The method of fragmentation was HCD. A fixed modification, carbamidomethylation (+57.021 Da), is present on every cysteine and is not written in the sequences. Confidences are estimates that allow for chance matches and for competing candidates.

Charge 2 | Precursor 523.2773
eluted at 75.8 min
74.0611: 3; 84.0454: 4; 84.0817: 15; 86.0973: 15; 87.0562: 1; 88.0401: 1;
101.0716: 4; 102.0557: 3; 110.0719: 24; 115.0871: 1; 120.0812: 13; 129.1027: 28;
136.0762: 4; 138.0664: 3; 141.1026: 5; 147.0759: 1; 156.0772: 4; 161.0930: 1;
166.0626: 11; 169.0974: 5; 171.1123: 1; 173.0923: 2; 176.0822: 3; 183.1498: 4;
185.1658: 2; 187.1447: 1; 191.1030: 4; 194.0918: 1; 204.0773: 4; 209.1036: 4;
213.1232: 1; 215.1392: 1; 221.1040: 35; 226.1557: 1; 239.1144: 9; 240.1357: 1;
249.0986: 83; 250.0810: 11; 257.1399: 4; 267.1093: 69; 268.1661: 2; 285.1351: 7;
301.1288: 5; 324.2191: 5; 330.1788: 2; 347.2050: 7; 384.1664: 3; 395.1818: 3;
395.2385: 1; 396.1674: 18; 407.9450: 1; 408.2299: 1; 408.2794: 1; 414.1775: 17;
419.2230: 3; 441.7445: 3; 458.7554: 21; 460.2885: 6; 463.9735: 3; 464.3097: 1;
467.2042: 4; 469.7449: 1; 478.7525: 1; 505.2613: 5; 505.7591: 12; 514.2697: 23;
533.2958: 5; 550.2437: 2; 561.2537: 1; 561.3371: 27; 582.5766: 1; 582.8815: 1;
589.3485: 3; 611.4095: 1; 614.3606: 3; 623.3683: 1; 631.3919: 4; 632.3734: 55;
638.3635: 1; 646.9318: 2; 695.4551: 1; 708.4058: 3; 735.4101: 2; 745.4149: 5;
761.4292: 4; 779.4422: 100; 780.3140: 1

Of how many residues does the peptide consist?
Peptide length = 9 residues.

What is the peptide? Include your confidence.
* EHFATIRTA [confident, 99%]

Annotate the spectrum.
  74.06 Imm-T
  84.05 Imm-E-H2O
  86.10 Imm-L/I
  102.06 a1
  110.07 Imm-H
  120.08 Imm-F
  173.09 y2-H2O
  187.14 internal TI-CO
  191.10 y2
  215.14 internal TI
  239.11 a2
  249.10 b2-H2O
  257.14 internal HF-CO
  267.11 b2
  285.14 internal HF
  330.18 y3-NH3
  347.21 y3
  396.17 b3-H2O
  414.18 b3
  419.22 b7-H2O²⁺
  458.76 y8²⁺
  460.29 y4
  467.20 b4-H2O
  469.74 b8-H2O²⁺
  478.75 b8²⁺
  514.27 prec-H2O²⁺
  561.34 y5
  614.36 y6-H2O
  632.37 y6
  761.43 y7-H2O
  779.44 y7